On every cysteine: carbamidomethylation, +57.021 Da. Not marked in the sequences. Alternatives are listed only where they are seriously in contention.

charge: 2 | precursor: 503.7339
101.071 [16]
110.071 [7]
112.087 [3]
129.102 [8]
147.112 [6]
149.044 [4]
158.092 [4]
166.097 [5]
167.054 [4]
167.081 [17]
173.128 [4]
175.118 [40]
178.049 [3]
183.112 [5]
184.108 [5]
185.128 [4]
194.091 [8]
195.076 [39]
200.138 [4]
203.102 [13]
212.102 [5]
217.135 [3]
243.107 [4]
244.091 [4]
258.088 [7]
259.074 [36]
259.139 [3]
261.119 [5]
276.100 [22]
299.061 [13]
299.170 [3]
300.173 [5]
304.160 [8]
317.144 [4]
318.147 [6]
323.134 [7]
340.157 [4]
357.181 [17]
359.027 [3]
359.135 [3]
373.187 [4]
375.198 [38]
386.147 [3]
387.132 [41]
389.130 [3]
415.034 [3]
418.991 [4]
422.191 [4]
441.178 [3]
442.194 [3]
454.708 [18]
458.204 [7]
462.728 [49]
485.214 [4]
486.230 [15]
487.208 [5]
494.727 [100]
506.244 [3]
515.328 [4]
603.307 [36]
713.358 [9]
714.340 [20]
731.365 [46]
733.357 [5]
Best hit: QM[Oxidation]QVEAER
Reliability: 0.99
Error: -1.7 ppm
Bond coverage: 5 of 7
Species: Homo sapiens
Neutral mass: 1005.453 Da
Peak identities: {"101.071": "a1", "112.087": "imm R-NH3", "158.092": "y1-NH3", "175.118": "y1", "212.102": "b2-CH4SO", "258.088": "b2-H2O", "259.074": "b2-NH3", "276.100": "b2", "304.160": "y2", "375.198": "y3", "386.147": "b3-H2O", "387.132": "b3-NH3", "485.214": "b4-H2O", "486.230": "y4-H2O", "487.208": "y4-NH3", "494.727": "precursor-H2O++", "603.307": "y5", "713.358": "y6-H2O", "714.340": "y6-NH3", "731.365": "y6"}

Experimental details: Organism of origin: Homo sapiens. Fragmentation used: HCD.